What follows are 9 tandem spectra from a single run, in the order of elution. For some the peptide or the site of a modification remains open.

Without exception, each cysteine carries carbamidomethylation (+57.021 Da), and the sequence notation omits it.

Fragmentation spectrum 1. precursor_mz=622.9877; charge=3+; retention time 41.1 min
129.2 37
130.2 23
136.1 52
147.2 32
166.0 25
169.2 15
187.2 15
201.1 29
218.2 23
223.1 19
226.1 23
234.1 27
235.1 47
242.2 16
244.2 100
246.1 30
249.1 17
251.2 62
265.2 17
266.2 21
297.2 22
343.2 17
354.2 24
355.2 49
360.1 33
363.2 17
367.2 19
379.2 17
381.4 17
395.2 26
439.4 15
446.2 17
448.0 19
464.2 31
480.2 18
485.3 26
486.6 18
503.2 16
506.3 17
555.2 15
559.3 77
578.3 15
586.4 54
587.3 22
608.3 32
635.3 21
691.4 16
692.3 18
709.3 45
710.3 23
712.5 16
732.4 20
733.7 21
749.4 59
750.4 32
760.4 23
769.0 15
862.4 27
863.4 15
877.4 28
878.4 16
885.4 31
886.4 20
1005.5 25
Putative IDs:
1. MNPHQTPAQLYTLQPK (99%)
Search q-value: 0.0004
Assigned peaks:
244.2,y2+
749.4,y6+
586.4,y5+
136.1,immonium Y
355.2,b6++ or y3-NH3+
709.3,b6+
129.2,y1-H2O+
750.4,y6+ iso1
147.2,y1+
608.3,b5+
246.1,b2+
877.4,b8+
862.4,y7+
485.3,y4+
1005.5,b9+
354.2,y3-H2O+
226.1,y2-H2O+
218.2,a2+
710.3,b6+ iso1
587.3,y5+ iso1
732.4,y6-NH3+
480.2,b4+
692.3,b6-NH3+ or b12++
343.2,b3+
878.4,b8+ iso1
863.4,y7+ iso1
439.4,b8++

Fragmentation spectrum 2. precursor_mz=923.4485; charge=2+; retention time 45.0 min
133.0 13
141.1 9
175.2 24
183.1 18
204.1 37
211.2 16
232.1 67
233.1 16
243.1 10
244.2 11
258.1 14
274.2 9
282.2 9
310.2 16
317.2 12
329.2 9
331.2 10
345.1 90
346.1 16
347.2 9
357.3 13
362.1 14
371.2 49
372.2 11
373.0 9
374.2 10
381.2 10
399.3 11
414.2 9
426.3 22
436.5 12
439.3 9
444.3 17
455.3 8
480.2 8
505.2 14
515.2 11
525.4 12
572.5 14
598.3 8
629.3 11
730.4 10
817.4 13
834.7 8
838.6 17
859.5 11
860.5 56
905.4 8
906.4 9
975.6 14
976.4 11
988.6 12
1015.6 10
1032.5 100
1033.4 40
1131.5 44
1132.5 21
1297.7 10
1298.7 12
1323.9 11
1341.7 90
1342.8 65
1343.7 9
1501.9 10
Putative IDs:
1. CALCPLVGGTSTGGPATAR (99%)
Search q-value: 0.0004
Assigned peaks:
1032.5,y12+
1341.7,y15+
345.1,b3+
232.1,b2+
1342.8,y15+ iso1
1131.5,y13+
1033.4,y12+ iso1
204.1,a2+
175.2,y1+
1132.5,y13+ iso1
505.2,b4+
975.6,y11+
133.0,a1+
817.4,y9+
317.2,a3+
515.2,y5+
629.3,y7+
730.4,y8+
1501.9,y16+
329.2,y3-H2O+
347.2,y3+

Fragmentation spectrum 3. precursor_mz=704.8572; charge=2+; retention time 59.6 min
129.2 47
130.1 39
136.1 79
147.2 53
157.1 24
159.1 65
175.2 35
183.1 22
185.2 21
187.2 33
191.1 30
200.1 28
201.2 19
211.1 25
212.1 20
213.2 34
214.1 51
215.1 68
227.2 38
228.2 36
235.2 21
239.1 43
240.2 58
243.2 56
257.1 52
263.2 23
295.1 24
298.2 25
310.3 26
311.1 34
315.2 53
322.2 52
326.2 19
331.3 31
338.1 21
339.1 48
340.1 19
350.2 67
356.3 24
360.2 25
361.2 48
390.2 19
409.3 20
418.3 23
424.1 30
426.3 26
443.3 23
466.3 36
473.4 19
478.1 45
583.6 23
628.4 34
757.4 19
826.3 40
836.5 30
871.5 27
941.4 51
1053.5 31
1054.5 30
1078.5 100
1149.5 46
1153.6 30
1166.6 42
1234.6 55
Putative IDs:
1. LEICNLTPDALK plus a sodium ion in place of a proton (+21.982 Da), site not determined (90%)
Assigned peaks:
1078.5,b9+
215.1,a2+
243.2,b2+
147.2,y1+
941.4,b8+
129.2,y1-H2O+
1149.5,b10+
1166.6,y10+
1053.5,y9+
331.3,y3+
356.3,b3+
338.1,b3-H2O+
390.2,y7++

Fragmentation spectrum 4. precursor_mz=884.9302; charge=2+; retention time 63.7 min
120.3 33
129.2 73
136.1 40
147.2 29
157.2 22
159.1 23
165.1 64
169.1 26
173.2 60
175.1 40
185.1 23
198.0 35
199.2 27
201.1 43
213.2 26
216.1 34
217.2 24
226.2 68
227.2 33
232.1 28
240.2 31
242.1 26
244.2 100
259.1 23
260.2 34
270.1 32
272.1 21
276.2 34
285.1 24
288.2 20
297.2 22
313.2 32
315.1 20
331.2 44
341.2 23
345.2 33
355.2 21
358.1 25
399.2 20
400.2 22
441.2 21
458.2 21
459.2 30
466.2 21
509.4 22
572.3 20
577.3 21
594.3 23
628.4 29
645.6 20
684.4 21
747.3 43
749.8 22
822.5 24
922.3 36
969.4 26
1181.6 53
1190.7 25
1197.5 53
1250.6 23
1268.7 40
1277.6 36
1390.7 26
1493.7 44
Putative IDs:
1. FQPQSPDFLDITNPK + a sodium ion in place of a proton (+21.982 Da) (site open) (90%)
Assigned peaks:
244.2,y2+
129.2,y1-H2O+
226.2,y2-H2O+
1197.5,b10+
1181.6,y10+
1493.7,y13+
747.3,y13++
1268.7,y11+
276.2,b2+
345.2,a3+
459.2,y4+
147.2,y1+
969.4,y8+
358.1,y3+
822.5,y7+
259.1,b2-NH3+
1250.6,y11-H2O+
341.2,y3-NH3+
441.2,y4-H2O+
355.2,b3-H2O+
572.3,y5+

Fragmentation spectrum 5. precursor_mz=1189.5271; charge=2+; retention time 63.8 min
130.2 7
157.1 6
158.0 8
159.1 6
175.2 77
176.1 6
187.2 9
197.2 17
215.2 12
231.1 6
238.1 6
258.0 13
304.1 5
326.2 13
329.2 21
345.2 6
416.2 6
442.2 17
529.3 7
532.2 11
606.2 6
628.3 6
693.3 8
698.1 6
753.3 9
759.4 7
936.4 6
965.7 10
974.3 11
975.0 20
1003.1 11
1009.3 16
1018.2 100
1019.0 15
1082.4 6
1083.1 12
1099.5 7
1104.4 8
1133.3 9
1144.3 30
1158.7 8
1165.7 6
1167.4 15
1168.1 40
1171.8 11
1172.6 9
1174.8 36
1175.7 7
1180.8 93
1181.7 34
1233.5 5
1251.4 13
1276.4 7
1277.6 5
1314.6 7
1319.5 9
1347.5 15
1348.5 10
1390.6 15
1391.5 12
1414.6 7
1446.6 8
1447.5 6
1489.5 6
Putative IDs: no confident match

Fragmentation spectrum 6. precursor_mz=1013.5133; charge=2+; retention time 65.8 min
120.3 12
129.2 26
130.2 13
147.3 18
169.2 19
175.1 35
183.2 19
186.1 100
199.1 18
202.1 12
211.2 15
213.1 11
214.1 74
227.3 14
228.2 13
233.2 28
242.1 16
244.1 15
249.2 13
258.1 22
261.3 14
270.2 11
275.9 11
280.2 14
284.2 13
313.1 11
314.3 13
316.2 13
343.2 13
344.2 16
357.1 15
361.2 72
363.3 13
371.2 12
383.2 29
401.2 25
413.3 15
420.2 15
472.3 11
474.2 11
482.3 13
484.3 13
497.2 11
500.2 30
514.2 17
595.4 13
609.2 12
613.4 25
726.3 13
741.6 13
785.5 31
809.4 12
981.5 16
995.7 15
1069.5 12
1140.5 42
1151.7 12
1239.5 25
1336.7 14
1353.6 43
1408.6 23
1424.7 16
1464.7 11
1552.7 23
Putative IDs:
1. NVFIAQNVASLQELGGSEK plus a sodium ion in place of a proton (+21.982 Da), site not determined (90%)
Assigned peaks:
186.1,a2+
214.1,b2+
361.2,b3+
1353.6,y13+
1140.5,y11+
129.2,y1-H2O+
1239.5,y12+
1552.7,y15+
258.1,y2-H2O+
344.2,b3-NH3+
420.2,y4+
741.6,y14++
343.2,b3-H2O+
363.3,y3+
1069.5,y10+
1464.7,y14-NH3+
474.2,b4+

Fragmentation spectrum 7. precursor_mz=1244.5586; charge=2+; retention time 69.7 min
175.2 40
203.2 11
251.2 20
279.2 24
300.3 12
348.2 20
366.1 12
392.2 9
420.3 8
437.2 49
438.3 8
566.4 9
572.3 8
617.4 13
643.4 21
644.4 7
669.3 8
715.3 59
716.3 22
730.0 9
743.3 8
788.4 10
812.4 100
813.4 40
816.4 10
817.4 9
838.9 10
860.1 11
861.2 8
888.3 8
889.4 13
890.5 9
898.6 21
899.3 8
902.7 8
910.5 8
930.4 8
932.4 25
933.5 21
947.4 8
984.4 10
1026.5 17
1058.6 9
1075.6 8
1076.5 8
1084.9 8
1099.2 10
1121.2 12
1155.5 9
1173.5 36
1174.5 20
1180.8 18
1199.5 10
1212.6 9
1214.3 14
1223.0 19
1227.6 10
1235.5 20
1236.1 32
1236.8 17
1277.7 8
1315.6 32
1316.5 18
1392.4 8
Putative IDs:
1. FMSVLDTNKDCEVDFVEYVR plus a sodium ion in place of a proton (+21.982 Da), site not determined (90%)
Assigned peaks:
812.4,y6+
715.3,b6+
437.2,y3+
813.4,y6+ iso1
175.2,y1+
1173.5,b10+
1315.6,y10+
279.2,b2+
716.3,b6+ iso1
1174.5,b10+ iso1
1235.5,prec-H2O++
251.2,a2+
348.2,b3-H2O+
1026.5,y8+
366.1,b3+
838.9,b14++
788.4,a7+
816.4,b7+
566.4,y4+
1155.5,y9+
1058.6,b9+
420.3,y3-NH3+
438.3,y3+ iso1
930.4,b8+
910.5,y7-NH3+

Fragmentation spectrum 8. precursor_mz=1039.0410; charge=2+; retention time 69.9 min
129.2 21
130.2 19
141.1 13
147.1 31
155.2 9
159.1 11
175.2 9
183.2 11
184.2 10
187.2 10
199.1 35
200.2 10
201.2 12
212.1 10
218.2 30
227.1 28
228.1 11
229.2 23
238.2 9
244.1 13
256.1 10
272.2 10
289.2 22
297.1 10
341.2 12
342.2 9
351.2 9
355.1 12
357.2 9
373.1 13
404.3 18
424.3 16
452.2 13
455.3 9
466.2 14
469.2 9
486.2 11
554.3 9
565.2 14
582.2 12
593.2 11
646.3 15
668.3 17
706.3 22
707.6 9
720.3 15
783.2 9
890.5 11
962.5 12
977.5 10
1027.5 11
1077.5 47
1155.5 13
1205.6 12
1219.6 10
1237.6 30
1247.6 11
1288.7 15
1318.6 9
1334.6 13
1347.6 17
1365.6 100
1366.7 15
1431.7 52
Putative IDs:
1. ILNNSGLPITSAIDLEDAAK plus a sodium ion in place of a proton (+21.982 Da), site not determined (90%)
Assigned peaks:
1365.6,y13+
1431.7,b14+
199.1,a2+
147.1,y1+
218.2,y2+
227.1,b2+
289.2,y3+
129.2,y1-H2O+
404.3,y4+
1347.6,y13-H2O+
1366.7,y13+ iso1
646.3,y6+
1155.5,y11+
582.2,b6-NH3+
341.2,b3+
272.2,y3-NH3+
783.2,y7+
455.3,b4+

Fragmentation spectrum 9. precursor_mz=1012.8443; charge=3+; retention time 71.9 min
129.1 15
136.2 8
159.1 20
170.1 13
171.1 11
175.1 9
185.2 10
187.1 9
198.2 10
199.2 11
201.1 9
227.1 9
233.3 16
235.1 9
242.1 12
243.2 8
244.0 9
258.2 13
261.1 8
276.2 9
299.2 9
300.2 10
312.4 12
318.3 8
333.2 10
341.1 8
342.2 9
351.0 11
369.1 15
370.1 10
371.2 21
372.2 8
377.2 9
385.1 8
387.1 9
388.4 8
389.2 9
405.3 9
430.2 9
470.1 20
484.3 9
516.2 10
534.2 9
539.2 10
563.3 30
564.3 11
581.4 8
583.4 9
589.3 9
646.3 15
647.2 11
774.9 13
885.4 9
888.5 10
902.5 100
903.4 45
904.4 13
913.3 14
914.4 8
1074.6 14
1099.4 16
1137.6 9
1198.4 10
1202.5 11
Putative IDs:
1. QSTSFLVLQEILESEEKGDPNKPSGFR as its M+1 isotope (50%)
2. QSTSFLVLQ(deam)EILESEEKGDPNKPSGFR (15%)
3. none of these (35%)
Assigned peaks (first sequence):
902.5,y8+
903.4,y8+ iso1
563.3,y5+
646.3,b6-H2O+
1074.6,y10+
774.9,y14++
1202.5,y11+
199.2,b2-NH3+
564.3,y5+ iso1
534.2,b5-NH3+
175.1,y1+
299.2,b3-H2O+
387.1,b4-NH3+

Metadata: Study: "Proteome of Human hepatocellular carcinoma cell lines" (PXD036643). The material is from Homo sapiens. Conditions of this sample: run type: fraction series; strain: HCCLM3; material: cultured cells; health: hepatocellular carcinoma; medium: DMEM with 10% fetal bovine serum; extract: whole-cell lysate tryptic peptides, high-pH reversed-phase fractionated; fraction: 5. The digestion used trypsin. Instrument used: Q Exactive HF. Fragmentation used: HCD. Low-resolution MS/MS; allow 0.5 m/z on fragment masses.